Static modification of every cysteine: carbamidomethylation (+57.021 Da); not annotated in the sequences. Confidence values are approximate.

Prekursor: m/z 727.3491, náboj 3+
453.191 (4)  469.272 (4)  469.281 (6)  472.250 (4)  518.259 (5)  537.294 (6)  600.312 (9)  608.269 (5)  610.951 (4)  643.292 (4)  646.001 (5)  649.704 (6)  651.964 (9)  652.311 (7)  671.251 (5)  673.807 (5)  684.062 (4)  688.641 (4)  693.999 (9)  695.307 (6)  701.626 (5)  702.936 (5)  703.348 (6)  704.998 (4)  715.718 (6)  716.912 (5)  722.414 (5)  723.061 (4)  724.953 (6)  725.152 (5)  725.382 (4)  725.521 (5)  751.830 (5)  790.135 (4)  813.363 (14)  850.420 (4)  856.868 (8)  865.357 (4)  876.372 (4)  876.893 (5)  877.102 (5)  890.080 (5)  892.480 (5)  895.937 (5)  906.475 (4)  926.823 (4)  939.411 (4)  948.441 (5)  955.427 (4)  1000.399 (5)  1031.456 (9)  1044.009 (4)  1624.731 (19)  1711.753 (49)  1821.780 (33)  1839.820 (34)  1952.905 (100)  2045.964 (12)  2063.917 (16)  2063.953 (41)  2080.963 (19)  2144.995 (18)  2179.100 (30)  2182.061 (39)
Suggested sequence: VQLQSPQDHAHDFGFYYK [0.90]
Theoretical neutral mass: 2179.0123 Da
Mass error: +6.0 ppm
From protein: L-glutamate gamma-semialdehyde dehydrogenase (pruA, A0A3M7TFQ5)
Species: Chryseobacterium nematophagum
Identified fragments:
ion	m/z
b4	469.28
y13	1624.73
y14	1711.75
y15	1839.82
y16	1952.91
y17-NH3	2063.92
y17	2080.96

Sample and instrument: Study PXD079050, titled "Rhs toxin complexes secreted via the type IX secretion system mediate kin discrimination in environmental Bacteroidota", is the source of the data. Sample from Chryseobacterium nematophagum. The peptides come from proteins digested with trypsin. Data were collected on timsTOF HT.